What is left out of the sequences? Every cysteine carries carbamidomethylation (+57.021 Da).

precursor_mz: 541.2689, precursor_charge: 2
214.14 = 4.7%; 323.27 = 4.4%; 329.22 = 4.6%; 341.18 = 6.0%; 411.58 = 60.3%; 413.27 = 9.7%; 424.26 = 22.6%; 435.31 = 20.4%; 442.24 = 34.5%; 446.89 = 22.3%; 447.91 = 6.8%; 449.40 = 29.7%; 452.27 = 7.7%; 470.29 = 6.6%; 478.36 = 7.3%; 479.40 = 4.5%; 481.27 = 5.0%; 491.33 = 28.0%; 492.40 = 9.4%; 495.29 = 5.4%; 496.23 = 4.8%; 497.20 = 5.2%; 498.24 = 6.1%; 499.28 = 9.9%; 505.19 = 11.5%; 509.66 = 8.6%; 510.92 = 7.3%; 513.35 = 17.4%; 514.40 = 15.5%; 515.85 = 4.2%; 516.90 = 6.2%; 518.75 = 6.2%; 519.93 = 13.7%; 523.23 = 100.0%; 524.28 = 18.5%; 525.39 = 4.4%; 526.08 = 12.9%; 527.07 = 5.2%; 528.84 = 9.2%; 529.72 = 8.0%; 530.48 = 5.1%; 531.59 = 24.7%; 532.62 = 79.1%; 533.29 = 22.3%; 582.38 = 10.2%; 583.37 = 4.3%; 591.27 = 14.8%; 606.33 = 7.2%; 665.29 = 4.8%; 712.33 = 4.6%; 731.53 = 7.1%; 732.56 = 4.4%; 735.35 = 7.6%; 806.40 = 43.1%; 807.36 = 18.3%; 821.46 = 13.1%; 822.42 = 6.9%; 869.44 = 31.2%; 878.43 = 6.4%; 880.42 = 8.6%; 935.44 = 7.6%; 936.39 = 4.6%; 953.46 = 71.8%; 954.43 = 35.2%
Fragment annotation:
b3-H2O: 329.22
y4: 491.33
y4 M+1: 492.40
prec-H2O(2+): 532.62
b5: 591.27
y5: 606.33
y6: 735.35
y7: 806.40
y7 M+1: 807.36
b7: 878.43
y8: 953.46
y8 M+1: 954.43
ID: KFAEDTWGK 99%
PTMs: none; Calculated monoisotopic mass: 1080.5240 Da; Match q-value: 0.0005; Protein: Calreticulin (Q9STD3); Protein positions: 345-353; Measured neutral mass: 1080.523 Da

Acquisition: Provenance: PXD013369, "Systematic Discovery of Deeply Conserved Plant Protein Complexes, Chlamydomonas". The sample is from Chlamydomonas reinhardtii. Conditions of this sample: run type: fraction series; material: whole cells; fraction: 50. Enzyme used for proteolysis: trypsin. The fragmentation method was CID. The fragment scans are low resolution (about ±0.5 m/z).